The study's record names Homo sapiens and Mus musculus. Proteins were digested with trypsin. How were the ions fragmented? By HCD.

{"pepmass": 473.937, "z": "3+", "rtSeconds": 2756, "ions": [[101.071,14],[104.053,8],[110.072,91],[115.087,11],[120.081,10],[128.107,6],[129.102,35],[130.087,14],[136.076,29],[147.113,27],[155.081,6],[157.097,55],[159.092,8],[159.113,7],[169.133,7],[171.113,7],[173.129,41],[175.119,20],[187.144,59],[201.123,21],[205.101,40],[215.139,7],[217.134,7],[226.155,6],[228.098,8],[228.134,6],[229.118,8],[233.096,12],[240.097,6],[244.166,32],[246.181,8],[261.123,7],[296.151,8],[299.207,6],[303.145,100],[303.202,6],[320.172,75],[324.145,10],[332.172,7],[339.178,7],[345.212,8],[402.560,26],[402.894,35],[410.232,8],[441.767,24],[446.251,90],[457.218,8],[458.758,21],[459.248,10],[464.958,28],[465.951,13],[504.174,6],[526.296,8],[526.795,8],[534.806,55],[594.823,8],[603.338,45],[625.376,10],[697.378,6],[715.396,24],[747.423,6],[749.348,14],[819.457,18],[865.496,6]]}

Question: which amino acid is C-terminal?
R, that is, arginine.

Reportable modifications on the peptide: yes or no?
None.

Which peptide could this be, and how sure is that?
  TIHWTRPQKPR [firm]

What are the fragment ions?
110.07 is immonium H, 187.14 is a2, 534.81 is y8(2+), 603.34 is y9(2+), 402.89 is y9(3+)+i, 402.56 is y9(3+), 441.77 is y7(2+), 175.12 is y1, 101.07 is immonium Q, 625.38 is y5, 594.82 is y9-NH3(2+), 526.80 is y8-NH3(2+)+i, 159.09 is immonium W, 526.30 is y8-NH3(2+), 215.14 is b2, 865.50 is y7-NH3